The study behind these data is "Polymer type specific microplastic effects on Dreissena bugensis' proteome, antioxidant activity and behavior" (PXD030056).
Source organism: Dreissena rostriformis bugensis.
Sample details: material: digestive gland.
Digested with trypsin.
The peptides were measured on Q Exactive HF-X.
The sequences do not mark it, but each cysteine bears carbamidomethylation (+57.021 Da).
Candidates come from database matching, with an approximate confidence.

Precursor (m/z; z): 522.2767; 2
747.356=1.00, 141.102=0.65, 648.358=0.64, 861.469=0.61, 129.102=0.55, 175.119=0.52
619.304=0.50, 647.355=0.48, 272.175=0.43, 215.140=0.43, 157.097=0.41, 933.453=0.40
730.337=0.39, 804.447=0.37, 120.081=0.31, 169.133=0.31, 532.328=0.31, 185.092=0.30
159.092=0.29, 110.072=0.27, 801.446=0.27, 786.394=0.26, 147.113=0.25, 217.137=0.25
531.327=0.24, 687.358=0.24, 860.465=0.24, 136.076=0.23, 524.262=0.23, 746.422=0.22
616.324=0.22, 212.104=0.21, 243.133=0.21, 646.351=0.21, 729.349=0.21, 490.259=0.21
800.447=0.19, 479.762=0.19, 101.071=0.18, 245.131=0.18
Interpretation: SPNVDALATR - highly likely
PTMs: none | Formula: C43H74N14O16 | Monoisotopic mass: 1042.5407 Da | Error: -1.8 ppm | Share of listed intensity explained: 12% | Precursor neutral mass: 1042.539 Da | Order taken from the database: S1-P2, N3-V4, A6-T9
Identified fragments: 175.119 y1; 531.327 y5; 646.351 y6; 185.092 b2; 157.097 a2